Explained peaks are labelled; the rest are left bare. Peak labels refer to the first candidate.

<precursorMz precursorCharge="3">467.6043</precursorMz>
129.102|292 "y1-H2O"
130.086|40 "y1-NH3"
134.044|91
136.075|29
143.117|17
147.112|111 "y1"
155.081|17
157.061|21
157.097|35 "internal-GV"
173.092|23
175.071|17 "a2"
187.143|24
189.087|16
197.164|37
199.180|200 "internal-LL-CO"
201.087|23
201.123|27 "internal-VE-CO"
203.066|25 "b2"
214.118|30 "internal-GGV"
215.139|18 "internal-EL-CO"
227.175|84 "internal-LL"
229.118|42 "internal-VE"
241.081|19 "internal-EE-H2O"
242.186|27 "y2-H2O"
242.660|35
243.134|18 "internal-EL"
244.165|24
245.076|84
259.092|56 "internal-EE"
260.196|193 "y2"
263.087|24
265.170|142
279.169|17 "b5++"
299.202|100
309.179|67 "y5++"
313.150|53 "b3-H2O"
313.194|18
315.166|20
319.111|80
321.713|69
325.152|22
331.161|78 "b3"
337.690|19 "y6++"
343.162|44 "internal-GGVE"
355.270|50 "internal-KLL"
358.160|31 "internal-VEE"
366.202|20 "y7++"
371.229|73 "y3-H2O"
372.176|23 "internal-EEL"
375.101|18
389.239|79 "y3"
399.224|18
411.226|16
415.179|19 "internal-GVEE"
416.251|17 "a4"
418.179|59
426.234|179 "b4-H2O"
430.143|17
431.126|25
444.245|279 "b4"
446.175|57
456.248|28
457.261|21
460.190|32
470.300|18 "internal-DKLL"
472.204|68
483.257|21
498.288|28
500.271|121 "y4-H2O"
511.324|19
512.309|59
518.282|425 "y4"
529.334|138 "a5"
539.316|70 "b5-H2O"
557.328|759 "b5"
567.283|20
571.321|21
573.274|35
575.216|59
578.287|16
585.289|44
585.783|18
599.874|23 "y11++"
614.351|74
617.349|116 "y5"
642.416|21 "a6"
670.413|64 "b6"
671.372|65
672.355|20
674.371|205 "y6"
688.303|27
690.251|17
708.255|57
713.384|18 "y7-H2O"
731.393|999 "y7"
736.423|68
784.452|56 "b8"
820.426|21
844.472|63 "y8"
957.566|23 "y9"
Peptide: SDKLLIGGVEELK (prob. 0.99)
Calculated monoisotopic mass: 1399.7922 Da; Precursor error: -0.8 ppm; Intensity explained: 73%; Precursor neutral mass: 1399.791 Da; Residues whose order the peaks leave open: S1-D2

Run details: Sample details: material: cell lysate; treatment: vehicle (DMSO); time: 4 h. The protease here was trypsin. Tandem mass spectra were obtained on Orbitrap Fusion.